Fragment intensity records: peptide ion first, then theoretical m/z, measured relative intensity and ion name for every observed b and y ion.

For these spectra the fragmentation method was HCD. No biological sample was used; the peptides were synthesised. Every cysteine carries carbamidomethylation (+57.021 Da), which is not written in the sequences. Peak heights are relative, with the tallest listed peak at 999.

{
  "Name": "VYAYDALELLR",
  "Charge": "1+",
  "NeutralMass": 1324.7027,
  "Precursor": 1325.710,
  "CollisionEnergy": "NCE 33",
  "data": [[175.119,402,"y1"],[263.139,102,"b2"],[288.203,301,"y2"],[334.176,117,"b3"],[401.287,237,"y3"],[497.239,17,"b4"],[530.330,43,"y4"],[612.266,66,"b5"],[643.414,39,"y5"],[683.304,94,"b6"],[714.451,999,"y6"],[796.388,57,"b7"],[829.478,52,"y7"],[925.430,84,"b8"],[992.541,22,"y8"],[1038.514,38,"b9"],[1063.578,23,"y9"],[1226.642,17,"y10"]]
}

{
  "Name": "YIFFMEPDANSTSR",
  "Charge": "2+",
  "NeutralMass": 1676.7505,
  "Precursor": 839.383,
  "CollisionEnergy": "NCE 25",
  "data": [[175.119,5,"y1"],[262.151,9,"y2"],[277.155,291,"b2"],[363.199,5,"y3"],[424.223,225,"b3"],[450.231,23,"y4"],[488.720,9,"y9^2"],[554.240,22,"y10^2"],[564.274,28,"y5"],[571.292,86,"b4"],[627.775,26,"y11^2"],[635.311,54,"y6"],[701.309,121,"y12^2"],[702.332,67,"b5"],[750.338,23,"y7"],[757.851,4,"y13^2"],[831.375,123,"b6"],[847.390,999,"y8"],[976.433,410,"y9"],[1107.474,370,"y10"],[1114.491,3,"b9"],[1254.542,217,"y11"],[1401.610,143,"y12"]]
}

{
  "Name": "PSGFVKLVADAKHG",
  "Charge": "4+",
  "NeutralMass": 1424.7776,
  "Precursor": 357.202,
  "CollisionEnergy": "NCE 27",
  "data": [[171.100,5,"y3^2"],[185.092,78,"b2"],[206.619,999,"y4^2"],[213.098,307,"y2"],[242.114,69,"b3"],[264.132,30,"y5^2"],[270.820,5,"y8^3"],[299.651,60,"y6^2"],[308.676,6,"b6^2"],[313.519,7,"y9^3"],[341.193,146,"y3"],[346.542,4,"y10^3"],[349.185,56,"y7^2"],[365.218,62,"b7^2"],[389.182,171,"b4"],[395.564,30,"y11^3"],[405.727,52,"y8^2"],[412.230,103,"y4"],[414.572,30,"y12^3"],[414.753,52,"b8^2"],[443.582,71,"y13^3"],[450.271,7,"b9^2"],[469.775,90,"y9^2"],[488.250,79,"b5"],[507.785,65,"b10^2"],[519.309,58,"y10^2"],[527.257,90,"y5"],[592.843,29,"y11^2"],[598.294,195,"y6"],[616.345,28,"b6"],[621.354,40,"y12^2"],[697.363,62,"y7"],[729.429,20,"b7"],[810.447,37,"y8"],[938.542,7,"y9"]]
}